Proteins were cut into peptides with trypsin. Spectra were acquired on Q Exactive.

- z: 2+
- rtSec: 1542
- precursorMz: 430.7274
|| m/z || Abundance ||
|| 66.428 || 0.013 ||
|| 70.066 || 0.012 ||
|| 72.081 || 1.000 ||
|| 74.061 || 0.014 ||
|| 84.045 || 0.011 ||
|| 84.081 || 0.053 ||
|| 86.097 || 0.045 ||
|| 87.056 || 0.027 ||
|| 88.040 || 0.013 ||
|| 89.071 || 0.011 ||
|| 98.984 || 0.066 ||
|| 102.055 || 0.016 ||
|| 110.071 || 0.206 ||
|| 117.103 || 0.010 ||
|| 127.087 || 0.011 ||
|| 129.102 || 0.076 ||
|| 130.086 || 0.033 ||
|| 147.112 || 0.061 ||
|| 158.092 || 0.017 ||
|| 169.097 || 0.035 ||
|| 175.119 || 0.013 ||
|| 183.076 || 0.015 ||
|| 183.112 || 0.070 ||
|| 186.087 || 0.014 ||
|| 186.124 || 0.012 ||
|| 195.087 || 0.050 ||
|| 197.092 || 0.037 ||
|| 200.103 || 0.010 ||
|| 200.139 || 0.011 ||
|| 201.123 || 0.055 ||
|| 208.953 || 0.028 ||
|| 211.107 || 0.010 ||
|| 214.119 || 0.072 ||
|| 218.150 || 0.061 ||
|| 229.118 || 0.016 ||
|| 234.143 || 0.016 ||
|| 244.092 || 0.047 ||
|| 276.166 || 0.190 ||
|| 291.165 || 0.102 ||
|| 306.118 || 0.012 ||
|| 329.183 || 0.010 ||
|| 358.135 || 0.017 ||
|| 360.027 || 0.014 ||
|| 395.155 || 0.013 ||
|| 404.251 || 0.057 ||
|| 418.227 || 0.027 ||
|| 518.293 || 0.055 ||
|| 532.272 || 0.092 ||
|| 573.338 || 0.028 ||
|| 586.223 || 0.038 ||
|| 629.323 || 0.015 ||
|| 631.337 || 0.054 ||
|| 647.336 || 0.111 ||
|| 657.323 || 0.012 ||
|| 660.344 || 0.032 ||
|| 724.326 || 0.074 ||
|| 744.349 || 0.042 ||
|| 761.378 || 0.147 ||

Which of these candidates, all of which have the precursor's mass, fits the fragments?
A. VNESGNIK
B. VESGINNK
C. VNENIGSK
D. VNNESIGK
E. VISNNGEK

It is C, VNENIGSK. How many b and y ions match? 5 for A, 3 for B, 8 for C, 6 for D and 2 for E.

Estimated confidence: 99%
Fragment annotation:
* 72.08 = V immonium
* 761.38 = y(7)
* 647.34 = y(6)
* 291.17 = y(3)
* 129.10 = y(1)-H2O
* 214.12 = b(2)
* 147.11 = y(1)
* 404.25 = y(4)
* 518.29 = y(5)
* 84.08 = K-NH3 immonium
* 244.09 = int(NE)
* 86.10 = L/I immonium
* 744.35 = y(7)-NH3
* 197.09 = b(2)-NH3
* 130.09 = y(1)-NH3
* 87.06 = N immonium
* 358.14 = int(NEN)
* 102.06 = E immonium
* 234.14 = y(2)
* 629.32 = y(6)-H2O
* 186.12 = a(2)
* 84.05 = E-H2O immonium